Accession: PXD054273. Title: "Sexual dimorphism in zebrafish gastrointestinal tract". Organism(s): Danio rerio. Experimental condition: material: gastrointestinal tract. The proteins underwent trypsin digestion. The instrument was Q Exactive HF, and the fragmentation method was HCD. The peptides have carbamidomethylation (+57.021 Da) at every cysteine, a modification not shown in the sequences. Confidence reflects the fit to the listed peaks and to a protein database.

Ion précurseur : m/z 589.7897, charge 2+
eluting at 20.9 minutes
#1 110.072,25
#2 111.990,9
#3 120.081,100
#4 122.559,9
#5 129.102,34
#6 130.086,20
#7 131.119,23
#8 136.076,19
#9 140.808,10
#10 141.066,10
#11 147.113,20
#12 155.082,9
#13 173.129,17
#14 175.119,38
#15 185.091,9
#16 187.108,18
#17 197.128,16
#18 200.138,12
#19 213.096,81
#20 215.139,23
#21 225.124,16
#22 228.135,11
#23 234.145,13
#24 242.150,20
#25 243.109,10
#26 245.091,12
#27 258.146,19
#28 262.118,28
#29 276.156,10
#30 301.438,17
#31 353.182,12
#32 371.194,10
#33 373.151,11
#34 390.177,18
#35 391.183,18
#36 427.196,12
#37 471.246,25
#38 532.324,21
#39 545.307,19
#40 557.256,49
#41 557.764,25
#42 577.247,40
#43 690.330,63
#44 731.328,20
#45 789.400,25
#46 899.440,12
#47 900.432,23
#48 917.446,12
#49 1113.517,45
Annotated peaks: 120.081 -> Imm-F, 129.102 -> y1-H2O+, 130.086 -> y1-NH3+, 147.113 -> y1+, 245.091 -> b2-NH3+, 258.146 -> y2-H2O+, 262.118 -> b2+, 276.156 -> y2+, 373.151 -> b3-NH3+, 390.177 -> b3+, 391.183 -> y3+, 577.247 -> y5+, 690.330 -> y6+, 789.400 -> y7+, 899.440 -> y8-H2O+, 900.432 -> y8-NH3+
Leading candidate: FNQVLGEDEK 99%
Modifications: none | Chemical formula: C51H79N13O19 | Taxon: Danio rerio